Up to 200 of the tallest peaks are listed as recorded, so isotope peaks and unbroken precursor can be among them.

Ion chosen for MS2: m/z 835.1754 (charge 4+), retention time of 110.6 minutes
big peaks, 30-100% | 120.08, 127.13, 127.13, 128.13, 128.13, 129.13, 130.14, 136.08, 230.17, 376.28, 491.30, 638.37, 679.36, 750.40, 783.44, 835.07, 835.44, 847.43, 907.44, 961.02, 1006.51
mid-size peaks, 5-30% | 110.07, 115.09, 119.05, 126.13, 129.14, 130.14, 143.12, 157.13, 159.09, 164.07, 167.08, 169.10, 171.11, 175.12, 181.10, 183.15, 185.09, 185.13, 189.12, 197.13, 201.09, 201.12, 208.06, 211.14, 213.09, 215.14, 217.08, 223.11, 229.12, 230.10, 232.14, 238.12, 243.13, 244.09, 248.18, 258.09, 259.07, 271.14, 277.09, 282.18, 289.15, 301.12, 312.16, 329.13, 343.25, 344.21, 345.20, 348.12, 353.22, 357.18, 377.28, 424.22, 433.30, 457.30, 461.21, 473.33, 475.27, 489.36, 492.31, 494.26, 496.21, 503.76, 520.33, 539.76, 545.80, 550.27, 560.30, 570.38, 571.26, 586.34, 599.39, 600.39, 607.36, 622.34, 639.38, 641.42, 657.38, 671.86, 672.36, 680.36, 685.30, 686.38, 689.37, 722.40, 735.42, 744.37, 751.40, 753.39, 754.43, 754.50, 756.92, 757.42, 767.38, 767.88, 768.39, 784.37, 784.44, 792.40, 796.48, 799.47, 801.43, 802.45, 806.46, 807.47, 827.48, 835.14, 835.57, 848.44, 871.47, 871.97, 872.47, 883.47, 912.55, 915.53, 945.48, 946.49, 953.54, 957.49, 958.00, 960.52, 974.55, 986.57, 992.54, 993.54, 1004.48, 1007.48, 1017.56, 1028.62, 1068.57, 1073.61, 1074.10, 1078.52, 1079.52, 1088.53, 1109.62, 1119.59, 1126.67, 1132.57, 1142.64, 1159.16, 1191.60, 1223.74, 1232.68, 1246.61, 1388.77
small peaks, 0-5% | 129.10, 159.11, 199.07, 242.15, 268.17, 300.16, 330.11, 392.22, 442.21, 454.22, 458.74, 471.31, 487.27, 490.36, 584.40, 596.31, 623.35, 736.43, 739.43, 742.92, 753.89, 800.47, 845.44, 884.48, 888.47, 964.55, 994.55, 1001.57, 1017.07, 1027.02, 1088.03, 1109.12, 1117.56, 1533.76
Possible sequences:
* [TMT6plex]-GTSFGAPC[Carbamidomethyl]ALENVLAEM[Oxidation]VIDAVPSIEM[Oxidation]VR	fairly confident, 90%
Chemical formula: C141[13C]4H238N35[15N]O47S3
Intensity explained: 30%
Backbone bonds with an ion: 12 of 28
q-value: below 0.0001
Order not shown by the fragments: G1-S3, P7-C8, E11-V13, L14-I19, D20-V22, P23-I25, E26-V28
Marked peaks:
175.12	y1+
550.27	y4+
424.22	y7++
1132.57	y10+
475.27	b3+
622.34	b4+
679.36	b5+
750.40	b6+
1007.48	b8+
1078.52	b9+
1191.60	b10+
1533.76	b13+
686.38	y6-CH4SO+
783.44	y7-CH4SO+
392.22	y7-CH4SO++
953.54	y9-CH4SO+
1068.57	y10-CH4SO+
722.40	a6+
120.08	imm F
230.17	intact tag
126.13	reporter ion
127.13	reporter ion
127.13	reporter ion
128.13	reporter ion
128.13	reporter ion
129.13	reporter ion
129.14	reporter ion
130.14	reporter ion
130.14	reporter ion
680.36	b5+ isotope
751.40	b6+ isotope
784.44	y7-CH4SO+ isotope
1079.52	b9+ isotope

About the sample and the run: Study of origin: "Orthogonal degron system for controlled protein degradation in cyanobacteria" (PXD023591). The material is from Synechococcus elongatus PCC 7942 = FACHB-805. Recorded for this sample: strain: PCC 7942; method: TMT labelling, nanoLC-MS/MS Q Exactive HF-X, HCD DDA; mixed conditions: uninduced, 2 h induced, 4 h induced degron system (3 replicates each). The proteins had been digested by trypsin.